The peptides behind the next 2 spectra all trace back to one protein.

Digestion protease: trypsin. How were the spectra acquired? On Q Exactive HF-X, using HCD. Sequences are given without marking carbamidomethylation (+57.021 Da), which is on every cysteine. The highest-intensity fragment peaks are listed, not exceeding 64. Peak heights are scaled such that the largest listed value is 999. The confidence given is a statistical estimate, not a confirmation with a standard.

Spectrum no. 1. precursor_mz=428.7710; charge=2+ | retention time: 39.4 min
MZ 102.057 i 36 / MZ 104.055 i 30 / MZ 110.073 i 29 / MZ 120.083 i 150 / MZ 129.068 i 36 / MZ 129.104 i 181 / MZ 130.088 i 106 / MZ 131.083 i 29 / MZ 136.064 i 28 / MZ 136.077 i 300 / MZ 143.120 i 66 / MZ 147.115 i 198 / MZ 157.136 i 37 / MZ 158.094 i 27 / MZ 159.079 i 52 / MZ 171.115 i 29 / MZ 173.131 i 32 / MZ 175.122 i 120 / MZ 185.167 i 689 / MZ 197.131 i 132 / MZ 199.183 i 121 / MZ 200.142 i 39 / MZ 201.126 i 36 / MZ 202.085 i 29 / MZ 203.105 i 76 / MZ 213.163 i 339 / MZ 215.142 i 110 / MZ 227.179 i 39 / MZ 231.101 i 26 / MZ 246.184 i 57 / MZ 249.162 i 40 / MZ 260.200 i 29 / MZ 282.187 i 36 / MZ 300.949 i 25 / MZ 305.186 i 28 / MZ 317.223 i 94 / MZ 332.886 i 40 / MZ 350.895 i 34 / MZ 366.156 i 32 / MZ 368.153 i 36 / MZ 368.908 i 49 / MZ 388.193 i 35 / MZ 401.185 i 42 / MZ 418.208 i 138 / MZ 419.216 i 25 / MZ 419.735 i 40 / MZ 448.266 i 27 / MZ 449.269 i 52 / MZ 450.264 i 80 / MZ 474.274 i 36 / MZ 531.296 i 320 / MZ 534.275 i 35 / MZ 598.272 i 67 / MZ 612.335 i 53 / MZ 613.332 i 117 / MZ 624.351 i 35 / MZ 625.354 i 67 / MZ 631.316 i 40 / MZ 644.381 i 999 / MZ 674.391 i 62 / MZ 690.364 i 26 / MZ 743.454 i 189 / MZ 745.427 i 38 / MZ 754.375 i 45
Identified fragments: 102.06 [imm(E)], 158.09 [y1-NH3], 175.12 [y1], 185.17 [a2], 199.18 [internal II-CO], 213.16 [b2], 227.18 [internal II], 401.19 [y3-NH3], 418.21 [y3], 531.30 [y4], 644.38 [y5], 743.45 [y6]
Match: IVIINER (0.99)

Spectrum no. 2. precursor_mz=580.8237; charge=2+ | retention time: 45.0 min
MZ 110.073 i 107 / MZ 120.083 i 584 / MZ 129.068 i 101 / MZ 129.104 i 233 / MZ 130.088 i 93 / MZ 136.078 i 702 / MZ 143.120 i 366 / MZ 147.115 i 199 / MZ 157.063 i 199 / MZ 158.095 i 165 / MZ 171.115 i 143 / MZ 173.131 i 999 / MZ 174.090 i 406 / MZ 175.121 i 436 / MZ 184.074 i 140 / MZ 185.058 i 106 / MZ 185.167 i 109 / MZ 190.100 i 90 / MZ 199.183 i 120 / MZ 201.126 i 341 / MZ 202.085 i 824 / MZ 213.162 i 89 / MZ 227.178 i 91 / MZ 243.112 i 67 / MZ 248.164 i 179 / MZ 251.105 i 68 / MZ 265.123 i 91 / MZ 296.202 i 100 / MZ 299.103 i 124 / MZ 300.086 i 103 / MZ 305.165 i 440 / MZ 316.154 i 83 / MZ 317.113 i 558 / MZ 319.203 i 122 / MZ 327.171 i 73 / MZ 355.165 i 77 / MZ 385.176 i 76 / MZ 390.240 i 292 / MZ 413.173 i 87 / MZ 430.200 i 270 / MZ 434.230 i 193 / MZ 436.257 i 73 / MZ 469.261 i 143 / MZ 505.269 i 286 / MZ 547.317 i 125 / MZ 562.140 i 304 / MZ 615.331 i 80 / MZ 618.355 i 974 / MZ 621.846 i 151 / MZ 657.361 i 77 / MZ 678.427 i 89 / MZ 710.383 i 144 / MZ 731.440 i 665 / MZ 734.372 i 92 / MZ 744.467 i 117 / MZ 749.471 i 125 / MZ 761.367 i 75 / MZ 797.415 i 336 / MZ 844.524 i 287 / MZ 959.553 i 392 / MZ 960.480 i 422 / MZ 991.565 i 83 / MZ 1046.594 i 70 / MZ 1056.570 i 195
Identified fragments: 129.10 [y1-H2O], 130.09 [y1-NH3], 147.12 [y1], 174.09 [a2], 184.07 [b2-H2O], 185.06 [b2-NH3], 199.18 [internal LI-CO], 202.09 [b2], 227.18 [internal LI], 248.16 [y2], 299.10 [b3-H2O], 300.09 [b3-NH3], 316.15 [internal SDL], 317.11 [b3], 319.20 [y3], 390.24 [y4], 413.17 [b4-NH3], 430.20 [b4], 505.27 [y5], 618.36 [y6], 731.44 [y7], 844.52 [y8], 959.55 [y9], 1046.59 [y10]
Match: NSDLILDAATK (0.90)
Another precursor seems to contribute: SLYSYIGTEK (2+, m/z 580.80): 201.13 [b2], 434.23 [y4], 547.32 [y5], 710.38 [y6], 797.42 [y7], 960.48 [y8]

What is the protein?
Transcription-repair-coupling factor (mfd, A0AAW9JMN0, Carnobacterium maltaromaticum).

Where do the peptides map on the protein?
NSDLILDAATK (249-259), IVIINER (464-470).

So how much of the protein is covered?
Sequence coverage is 2% (18 of 1177 residues).